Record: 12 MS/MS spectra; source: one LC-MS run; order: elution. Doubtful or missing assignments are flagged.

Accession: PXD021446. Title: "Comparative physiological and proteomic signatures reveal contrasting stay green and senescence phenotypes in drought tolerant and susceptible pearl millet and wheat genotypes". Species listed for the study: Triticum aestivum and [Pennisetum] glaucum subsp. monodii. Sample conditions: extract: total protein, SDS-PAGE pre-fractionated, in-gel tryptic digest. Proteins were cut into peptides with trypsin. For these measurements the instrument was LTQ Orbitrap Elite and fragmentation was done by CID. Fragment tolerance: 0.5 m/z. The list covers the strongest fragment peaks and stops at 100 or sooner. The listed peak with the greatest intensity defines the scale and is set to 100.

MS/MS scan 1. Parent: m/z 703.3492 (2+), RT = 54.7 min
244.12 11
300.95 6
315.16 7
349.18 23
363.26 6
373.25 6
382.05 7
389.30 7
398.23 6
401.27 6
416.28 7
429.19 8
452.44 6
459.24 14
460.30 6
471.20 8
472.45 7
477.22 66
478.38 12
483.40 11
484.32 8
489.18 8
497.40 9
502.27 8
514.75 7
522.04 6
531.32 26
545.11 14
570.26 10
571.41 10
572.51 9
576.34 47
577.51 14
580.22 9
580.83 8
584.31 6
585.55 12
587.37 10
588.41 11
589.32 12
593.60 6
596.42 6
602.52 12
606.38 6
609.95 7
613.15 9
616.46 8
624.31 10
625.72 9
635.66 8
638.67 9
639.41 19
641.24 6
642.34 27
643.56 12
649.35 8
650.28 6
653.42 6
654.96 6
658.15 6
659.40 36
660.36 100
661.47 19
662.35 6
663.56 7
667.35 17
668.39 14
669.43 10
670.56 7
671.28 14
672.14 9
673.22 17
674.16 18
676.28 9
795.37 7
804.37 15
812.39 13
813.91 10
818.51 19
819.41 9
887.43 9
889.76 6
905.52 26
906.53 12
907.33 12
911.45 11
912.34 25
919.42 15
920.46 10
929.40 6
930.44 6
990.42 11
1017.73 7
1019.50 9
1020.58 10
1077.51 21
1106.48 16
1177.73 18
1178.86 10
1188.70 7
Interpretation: SAGLSADGSDGVK(carb)AK, 80%; else SAGLSADGSDGVKAK(carb), 5%; else EVASNSELVQSSR, 5%
Protein match: Histone-lysine N-methyltransferase (LOC543460, A0A3B5ZZM1) | Observed mass: 1404.684 Da
Annotation (top candidate):
389.30 → y(3)
398.23 → b(5)-H2O
416.28 → b(5)
459.24 → a(6)
584.31 → b(7)-H2O
624.31 → y(13)++
641.24 → b(8)-H2O
642.34 → y(6)-H2O
659.40 → b(8)
660.36 → y(6)
661.47 → y(6) 13C
804.37 → y(8)
919.42 → y(9)
920.46 → y(9) 13C
990.42 → y(10)
1077.51 → y(11)

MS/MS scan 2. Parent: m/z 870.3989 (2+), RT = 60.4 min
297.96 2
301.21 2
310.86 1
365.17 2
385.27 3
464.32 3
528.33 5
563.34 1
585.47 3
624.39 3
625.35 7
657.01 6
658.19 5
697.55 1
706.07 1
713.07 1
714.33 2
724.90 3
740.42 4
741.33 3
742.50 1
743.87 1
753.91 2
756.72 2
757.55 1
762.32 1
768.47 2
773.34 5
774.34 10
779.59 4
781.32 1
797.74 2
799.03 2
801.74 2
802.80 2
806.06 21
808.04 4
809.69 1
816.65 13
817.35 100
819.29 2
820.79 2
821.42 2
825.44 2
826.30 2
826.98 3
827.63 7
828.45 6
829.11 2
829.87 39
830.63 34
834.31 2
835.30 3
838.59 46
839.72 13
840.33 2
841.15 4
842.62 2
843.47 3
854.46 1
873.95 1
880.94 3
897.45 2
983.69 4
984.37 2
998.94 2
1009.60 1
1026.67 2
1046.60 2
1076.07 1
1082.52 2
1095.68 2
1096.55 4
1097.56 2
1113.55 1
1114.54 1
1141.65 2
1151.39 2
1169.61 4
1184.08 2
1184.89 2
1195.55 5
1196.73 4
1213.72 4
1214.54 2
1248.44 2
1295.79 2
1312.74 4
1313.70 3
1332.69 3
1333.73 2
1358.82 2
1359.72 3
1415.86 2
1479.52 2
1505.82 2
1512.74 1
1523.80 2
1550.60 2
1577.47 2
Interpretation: no confident match
Observed mass: 1738.783 Da

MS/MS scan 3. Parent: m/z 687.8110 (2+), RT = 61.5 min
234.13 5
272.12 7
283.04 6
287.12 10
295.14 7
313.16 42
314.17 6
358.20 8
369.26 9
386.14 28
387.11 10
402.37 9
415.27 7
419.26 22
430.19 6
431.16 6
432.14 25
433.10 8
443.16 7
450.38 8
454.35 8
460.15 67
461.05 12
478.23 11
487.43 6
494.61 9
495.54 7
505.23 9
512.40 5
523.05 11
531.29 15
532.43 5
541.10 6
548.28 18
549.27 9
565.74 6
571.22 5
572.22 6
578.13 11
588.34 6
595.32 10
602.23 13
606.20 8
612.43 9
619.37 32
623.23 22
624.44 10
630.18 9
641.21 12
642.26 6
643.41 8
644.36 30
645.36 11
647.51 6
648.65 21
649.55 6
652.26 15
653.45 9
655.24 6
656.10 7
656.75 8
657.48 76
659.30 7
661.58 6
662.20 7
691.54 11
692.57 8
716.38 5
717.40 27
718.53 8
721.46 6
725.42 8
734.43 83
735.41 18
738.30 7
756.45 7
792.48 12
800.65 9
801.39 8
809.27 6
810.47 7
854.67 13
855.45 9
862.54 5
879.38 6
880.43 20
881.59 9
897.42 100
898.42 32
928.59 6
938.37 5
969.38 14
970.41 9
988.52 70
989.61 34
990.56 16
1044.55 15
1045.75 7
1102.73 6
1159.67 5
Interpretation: ESNFYDAEK(carb)TK, 80%; else ESNFYDAEKTK(carb), 10%
The site of the modification is ambiguous.
Observed mass: 1373.607 Da
Annotation (top candidate):
313.16 → b(3)-H2O
419.26 → y(3)
460.15 → b(4)-H2O
461.05 → b(4)-H2O 13C
478.23 → b(4)
523.05 → y(8)++
531.29 → y(4)-NH3
532.43 → y(4)-NH3 13C
548.28 → y(4)
549.27 → y(4) 13C
619.37 → y(5)
623.23 → b(5)-H2O
641.21 → b(5)
642.26 → b(5) 13C
716.38 → y(6)-H2O
734.43 → y(6)
735.41 → y(6) 13C
738.30 → b(6)-H2O
809.27 → b(7)-H2O
879.38 → y(7)-H2O
880.43 → y(7)-NH3
881.59 → y(7)-NH3 13C
897.42 → y(7)
898.42 → y(7) 13C
938.37 → b(8)-H2O
1044.55 → y(8)
1045.75 → y(8) 13C

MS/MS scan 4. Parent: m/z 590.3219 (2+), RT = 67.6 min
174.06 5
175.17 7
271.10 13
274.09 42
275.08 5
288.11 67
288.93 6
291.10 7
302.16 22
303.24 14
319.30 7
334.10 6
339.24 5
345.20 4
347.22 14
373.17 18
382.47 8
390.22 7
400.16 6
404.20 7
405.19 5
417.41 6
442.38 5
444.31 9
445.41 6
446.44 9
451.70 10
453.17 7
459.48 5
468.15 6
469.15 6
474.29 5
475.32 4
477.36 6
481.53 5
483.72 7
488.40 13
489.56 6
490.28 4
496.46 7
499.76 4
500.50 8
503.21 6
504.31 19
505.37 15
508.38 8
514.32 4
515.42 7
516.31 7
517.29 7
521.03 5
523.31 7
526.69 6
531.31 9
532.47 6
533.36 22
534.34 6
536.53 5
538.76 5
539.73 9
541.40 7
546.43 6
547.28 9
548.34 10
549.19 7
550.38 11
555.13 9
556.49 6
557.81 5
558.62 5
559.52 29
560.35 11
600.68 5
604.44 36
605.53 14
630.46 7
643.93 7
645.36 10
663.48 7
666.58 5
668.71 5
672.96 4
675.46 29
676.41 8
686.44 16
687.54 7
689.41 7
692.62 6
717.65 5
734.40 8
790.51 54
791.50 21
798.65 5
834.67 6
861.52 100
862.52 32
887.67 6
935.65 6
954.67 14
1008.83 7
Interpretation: K(carb)FADAASVSIK, 80%; else (carb)-KFADAASVSIK, 5%
The site of the modification is ambiguous.
Observed mass: 1178.629 Da
Annotation (top candidate):
302.16 → b(2)-NH3
319.30 → b(2)
347.22 → y(3)
373.17 → b(3)-NH3
390.22 → b(3)
446.44 → y(4)
477.36 → a(4)
488.40 → b(4)-NH3
515.42 → y(5)-H2O
516.31 → y(5)-NH3
533.36 → y(5)
534.34 → y(5) 13C
548.34 → a(5)
604.44 → y(6)
605.53 → y(6) 13C
675.46 → y(7)
676.41 → y(7) 13C
734.40 → b(7)
790.51 → y(8)
791.50 → y(8) 13C
861.52 → y(9)
862.52 → y(9) 13C

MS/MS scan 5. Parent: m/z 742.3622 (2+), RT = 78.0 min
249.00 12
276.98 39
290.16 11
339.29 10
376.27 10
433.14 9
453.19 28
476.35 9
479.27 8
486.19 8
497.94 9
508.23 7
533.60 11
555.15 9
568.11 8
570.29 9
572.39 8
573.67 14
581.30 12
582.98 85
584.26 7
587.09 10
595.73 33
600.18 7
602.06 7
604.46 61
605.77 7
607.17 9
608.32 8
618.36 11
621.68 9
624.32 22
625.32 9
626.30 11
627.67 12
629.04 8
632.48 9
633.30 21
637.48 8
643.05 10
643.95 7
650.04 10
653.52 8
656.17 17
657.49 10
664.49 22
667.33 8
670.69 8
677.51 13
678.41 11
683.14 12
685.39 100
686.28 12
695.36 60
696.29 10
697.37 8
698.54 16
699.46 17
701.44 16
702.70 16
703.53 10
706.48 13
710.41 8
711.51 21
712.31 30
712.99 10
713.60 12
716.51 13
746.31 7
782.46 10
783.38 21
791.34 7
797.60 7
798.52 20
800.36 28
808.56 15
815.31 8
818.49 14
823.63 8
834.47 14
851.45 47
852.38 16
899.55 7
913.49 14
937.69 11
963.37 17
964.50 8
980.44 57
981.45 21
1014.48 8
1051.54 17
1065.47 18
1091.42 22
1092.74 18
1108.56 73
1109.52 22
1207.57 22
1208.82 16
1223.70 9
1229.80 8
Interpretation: FEVGAELNK(carb)YDR, 70%
Observed mass: 1482.710 Da
Annotation:
276.98 → b(2)
290.16 → y(2)
376.27 → b(3)
433.14 → b(4)
453.19 → y(3)
476.35 → a(5)
486.19 → b(5)-H2O
604.46 → y(10)++
624.32 → y(4)
625.32 → y(4) 13C
633.30 → b(6)
746.31 → b(7)
851.45 → y(6)
852.38 → y(6) 13C
980.44 → y(7)
981.45 → y(7) 13C
1014.48 → b(9)-NH3
1051.54 → y(8)
1108.56 → y(9)
1109.52 → y(9) 13C
1207.57 → y(10)

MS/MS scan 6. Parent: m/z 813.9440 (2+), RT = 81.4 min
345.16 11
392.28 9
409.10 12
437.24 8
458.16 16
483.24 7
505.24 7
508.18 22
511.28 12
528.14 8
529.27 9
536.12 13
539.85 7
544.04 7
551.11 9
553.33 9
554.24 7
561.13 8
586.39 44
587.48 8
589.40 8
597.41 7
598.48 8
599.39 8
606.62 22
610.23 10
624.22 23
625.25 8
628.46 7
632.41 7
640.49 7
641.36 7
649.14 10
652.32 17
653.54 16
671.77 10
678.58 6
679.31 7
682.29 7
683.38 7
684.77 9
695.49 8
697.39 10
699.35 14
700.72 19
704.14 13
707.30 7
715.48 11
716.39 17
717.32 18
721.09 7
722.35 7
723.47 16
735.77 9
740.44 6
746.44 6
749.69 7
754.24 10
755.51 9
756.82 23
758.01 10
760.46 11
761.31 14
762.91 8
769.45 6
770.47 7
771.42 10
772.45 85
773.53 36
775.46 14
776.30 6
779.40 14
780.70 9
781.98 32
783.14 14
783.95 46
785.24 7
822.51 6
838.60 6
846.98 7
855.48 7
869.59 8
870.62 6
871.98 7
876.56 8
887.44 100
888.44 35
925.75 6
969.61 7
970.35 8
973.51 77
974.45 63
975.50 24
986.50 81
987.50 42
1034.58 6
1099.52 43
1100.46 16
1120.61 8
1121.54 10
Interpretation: no confident match
Observed mass: 1625.873 Da

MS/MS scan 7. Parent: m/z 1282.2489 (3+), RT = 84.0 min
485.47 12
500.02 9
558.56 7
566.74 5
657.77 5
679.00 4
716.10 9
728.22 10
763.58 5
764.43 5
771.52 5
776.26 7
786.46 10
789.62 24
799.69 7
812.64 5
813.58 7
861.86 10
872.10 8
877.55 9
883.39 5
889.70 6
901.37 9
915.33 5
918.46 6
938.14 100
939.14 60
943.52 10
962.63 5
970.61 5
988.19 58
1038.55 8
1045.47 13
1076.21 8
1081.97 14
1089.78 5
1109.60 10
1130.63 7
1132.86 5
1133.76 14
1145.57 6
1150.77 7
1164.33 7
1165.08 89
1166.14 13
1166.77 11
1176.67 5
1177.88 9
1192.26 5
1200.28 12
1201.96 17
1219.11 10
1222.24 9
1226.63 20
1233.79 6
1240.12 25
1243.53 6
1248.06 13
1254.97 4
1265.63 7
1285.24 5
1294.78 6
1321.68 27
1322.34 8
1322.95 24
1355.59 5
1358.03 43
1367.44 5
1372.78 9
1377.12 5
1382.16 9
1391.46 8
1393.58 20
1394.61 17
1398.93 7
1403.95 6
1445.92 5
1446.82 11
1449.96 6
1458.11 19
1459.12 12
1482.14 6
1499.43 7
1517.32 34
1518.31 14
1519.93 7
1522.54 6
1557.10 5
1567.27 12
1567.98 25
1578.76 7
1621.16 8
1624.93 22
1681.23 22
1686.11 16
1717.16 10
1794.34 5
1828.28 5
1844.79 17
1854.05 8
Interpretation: IQEIIDSMEAADEAPAADVPAESSSMQ(deam)EDRGDAPAAR, 85%
Modifications: deamidation on Q27 | Molecular formula: C156H250N44O65S2 | Explained intensity: 34% | Protein match: Proteasome subunit alpha type (LOC123143616, A0A3B6QAP5) | Observed mass: 3843.725 Da
Annotation:
485.47 → y(5)
813.58 → y(8)
938.14 → y(18)++
988.19 → y(19)++
1045.47 → y(20)++ or y(31)+++
1130.63 → b(10)
1165.08 → y(23)++
1177.88 → b(23)++
1322.95 → y(26)++
1358.03 → y(27)++
1393.58 → y(28)++
1458.11 → y(29)++
1567.27 → y(31)++
1578.76 → y(15)
1624.93 → y(32)++

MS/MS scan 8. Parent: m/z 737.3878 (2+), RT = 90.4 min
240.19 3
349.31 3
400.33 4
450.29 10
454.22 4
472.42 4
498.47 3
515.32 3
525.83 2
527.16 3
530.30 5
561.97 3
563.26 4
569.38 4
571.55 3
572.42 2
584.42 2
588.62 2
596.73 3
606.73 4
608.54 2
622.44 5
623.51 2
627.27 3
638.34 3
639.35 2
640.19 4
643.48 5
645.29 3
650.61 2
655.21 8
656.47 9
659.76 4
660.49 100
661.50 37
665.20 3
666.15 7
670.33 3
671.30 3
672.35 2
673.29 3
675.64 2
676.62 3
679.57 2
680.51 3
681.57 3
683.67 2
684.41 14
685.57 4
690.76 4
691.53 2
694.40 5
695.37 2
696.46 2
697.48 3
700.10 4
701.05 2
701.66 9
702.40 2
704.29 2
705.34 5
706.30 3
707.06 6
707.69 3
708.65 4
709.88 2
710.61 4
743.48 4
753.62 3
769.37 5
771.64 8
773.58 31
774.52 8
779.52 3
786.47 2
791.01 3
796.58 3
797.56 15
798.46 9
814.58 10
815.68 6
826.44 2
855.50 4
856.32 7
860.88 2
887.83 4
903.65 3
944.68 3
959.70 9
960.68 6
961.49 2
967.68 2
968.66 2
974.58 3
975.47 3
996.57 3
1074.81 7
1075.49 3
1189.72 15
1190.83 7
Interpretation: K(carb)IDDWLPITSSR, 85%
Modifications: carbamylation on K1 | Molecular formula: C65H104N18O21 | Explained intensity: 51% | Observed mass: 1472.761 Da
Annotation:
349.31 → y(3)
400.33 → b(3)
450.29 → y(4)
515.32 → b(4)
660.49 → y(6)
661.50 → y(6) 13C
684.41 → b(5)-NH3
685.57 → b(5)-NH3 13C
773.58 → y(7)
774.52 → y(7) 13C
796.58 → b(6)-H2O
797.56 → b(6)-NH3
798.46 → b(6)-NH3 13C
814.58 → b(6)
815.68 → b(6) 13C
959.70 → y(8)
960.68 → y(8) 13C
1189.72 → y(10)
1190.83 → y(10) 13C

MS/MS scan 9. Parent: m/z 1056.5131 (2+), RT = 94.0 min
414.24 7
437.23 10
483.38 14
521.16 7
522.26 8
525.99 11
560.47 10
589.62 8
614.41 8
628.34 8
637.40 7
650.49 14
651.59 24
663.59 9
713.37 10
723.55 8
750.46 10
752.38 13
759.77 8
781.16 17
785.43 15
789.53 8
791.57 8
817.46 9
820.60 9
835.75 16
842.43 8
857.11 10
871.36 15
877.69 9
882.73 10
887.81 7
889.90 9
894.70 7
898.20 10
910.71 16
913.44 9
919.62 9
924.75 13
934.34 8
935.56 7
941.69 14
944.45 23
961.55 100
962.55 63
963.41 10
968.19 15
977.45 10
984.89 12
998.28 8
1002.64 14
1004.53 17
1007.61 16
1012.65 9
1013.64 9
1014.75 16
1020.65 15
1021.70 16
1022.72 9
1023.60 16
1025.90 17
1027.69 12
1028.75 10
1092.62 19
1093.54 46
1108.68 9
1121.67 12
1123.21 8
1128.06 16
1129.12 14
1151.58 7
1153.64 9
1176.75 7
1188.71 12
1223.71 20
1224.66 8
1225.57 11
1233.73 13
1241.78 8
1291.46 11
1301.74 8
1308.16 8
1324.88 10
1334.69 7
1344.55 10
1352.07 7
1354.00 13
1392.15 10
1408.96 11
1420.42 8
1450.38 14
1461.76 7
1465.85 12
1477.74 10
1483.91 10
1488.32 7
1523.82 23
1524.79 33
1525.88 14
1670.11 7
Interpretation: VLQTFN(deam)GQMMPNVELAYR, 95%
Modifications: deamidation on N6 | Molecular formula: C93H146N24O28S2 | Explained intensity: 26% | Observed mass: 2111.012 Da
Annotation:
414.24 → a(4)
522.26 → y(4)
589.62 → b(5)
651.59 → y(5)
750.46 → y(6)
961.55 → y(8)
962.55 → y(8) 13C
1002.64 → b(9)-H2O
1020.65 → b(9)
1092.62 → y(9)
1151.58 → b(10)
1223.71 → y(10)
1224.66 → y(10) 13C
1408.96 → y(12)
1461.76 → b(13)
1523.82 → y(13)

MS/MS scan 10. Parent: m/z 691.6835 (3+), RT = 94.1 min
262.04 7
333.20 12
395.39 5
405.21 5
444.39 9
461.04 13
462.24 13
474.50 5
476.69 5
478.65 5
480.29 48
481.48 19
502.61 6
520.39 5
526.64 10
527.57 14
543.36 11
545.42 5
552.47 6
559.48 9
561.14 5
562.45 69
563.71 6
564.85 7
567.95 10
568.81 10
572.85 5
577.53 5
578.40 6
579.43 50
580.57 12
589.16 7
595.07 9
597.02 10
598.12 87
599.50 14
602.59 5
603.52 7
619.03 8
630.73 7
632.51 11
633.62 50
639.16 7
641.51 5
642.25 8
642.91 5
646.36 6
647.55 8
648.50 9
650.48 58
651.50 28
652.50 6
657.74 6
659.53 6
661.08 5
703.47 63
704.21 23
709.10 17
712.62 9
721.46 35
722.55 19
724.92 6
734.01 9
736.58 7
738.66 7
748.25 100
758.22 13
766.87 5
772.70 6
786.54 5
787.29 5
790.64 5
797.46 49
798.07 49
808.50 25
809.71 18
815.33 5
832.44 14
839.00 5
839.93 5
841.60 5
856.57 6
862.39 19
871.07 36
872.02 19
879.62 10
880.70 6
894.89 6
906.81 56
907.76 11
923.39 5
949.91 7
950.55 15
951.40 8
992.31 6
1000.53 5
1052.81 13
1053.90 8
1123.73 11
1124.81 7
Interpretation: (carb)-VLTHVQSDEAAASAAVFASR, 45%
Observed mass: 2072.029 Da
Annotation:
333.20 → y(3)
480.29 → y(4)
481.48 → y(4) 13C
562.45 → b(10)++
579.43 → y(5)
580.57 → y(5) 13C
598.12 → b(11)++
632.51 → y(6)-H2O
633.62 → y(13)++ or b(12)++
650.48 → y(6)
651.50 → y(6) 13C
712.62 → b(14)++
721.46 → y(7) or b(6)
748.25 → b(15)++
797.46 → b(16)++
808.50 → y(8) or b(7)
871.07 → b(17)++
879.62 → y(9)
880.70 → y(9) 13C
906.81 → b(18)++
950.55 → y(10)
951.40 → y(10) 13C
1123.73 → b(10)
1124.81 → b(10) 13C

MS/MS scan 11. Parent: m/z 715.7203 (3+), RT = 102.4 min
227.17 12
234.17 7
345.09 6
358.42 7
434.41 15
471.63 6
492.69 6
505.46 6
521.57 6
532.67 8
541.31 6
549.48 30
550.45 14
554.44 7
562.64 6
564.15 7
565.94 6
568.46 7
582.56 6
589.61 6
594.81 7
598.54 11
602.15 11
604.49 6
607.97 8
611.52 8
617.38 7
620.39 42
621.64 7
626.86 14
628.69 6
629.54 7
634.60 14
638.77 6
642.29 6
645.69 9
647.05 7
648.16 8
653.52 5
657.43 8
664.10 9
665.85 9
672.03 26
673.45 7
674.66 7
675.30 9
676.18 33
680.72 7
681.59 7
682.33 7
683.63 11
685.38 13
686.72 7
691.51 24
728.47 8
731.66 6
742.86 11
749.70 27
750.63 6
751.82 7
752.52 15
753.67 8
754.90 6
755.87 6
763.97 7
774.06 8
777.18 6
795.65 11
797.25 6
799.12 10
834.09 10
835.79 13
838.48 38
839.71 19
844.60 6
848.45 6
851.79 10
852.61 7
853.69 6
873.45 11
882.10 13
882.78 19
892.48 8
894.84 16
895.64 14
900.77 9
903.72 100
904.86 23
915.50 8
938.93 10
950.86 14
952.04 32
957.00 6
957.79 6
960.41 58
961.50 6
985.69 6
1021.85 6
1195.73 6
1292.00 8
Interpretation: LLLPTDVVVADK(carb)FAADAESK, 90%
Modifications: carbamylation on K12 | Molecular formula: C96H157N23O32 | Explained intensity: 40% | Observed mass: 2144.139 Da
Annotation:
227.17 → b(2)
234.17 → y(2)
434.41 → y(4)
549.48 → y(5)
550.45 → y(5) 13C
598.54 → y(11)++
620.39 → y(6)
645.69 → b(12)-H2O++
648.16 → y(12)++
653.52 → b(6)
673.45 → y(7)-H2O
691.51 → y(7)
752.52 → b(7)
753.67 → b(7) 13C
795.65 → y(15)-H2O++
799.12 → b(15)++
838.48 → y(8)
851.79 → b(8)
852.61 → b(8) 13C
892.48 → b(17)++
903.72 → y(17)++
950.86 → b(9)
960.41 → y(18)++
1021.85 → b(10)
1195.73 → y(11)

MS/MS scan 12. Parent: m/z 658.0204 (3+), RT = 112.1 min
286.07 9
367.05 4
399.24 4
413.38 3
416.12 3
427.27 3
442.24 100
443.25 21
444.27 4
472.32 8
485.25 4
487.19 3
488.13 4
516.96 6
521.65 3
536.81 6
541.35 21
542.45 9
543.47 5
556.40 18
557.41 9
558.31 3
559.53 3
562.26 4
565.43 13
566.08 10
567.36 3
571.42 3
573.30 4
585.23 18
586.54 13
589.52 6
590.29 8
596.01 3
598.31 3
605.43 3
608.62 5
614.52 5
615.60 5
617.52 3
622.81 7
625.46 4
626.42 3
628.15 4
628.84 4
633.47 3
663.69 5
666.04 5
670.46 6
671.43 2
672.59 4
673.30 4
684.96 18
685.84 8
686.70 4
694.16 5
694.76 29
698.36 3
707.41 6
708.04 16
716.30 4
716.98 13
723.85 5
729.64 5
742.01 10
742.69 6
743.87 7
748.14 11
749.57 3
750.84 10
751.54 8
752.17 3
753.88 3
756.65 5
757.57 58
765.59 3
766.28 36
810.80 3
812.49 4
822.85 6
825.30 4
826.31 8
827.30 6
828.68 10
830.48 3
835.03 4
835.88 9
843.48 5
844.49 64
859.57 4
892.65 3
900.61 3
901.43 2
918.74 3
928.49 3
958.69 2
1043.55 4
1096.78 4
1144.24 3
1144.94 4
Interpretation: DAVWLSK(carb)GPFWTVPLGR, 90%
Modifications: carbamylation on K7 | Molecular formula: C94H138N24O23 | Explained intensity: 37% | Observed mass: 1971.039 Da
Annotation:
286.07 → b(3)
442.24 → y(4)
443.25 → y(4) 13C
536.81 → y(9)++
541.35 → y(5)
542.45 → y(5) 13C
556.40 → y(10)-H2O++
565.43 → y(10)++
585.23 → b(5)
694.76 → y(12)++
742.01 → y(13)-H2O++
750.84 → y(13)++
766.28 → b(13)++
826.31 → b(7)-NH3
843.48 → b(7)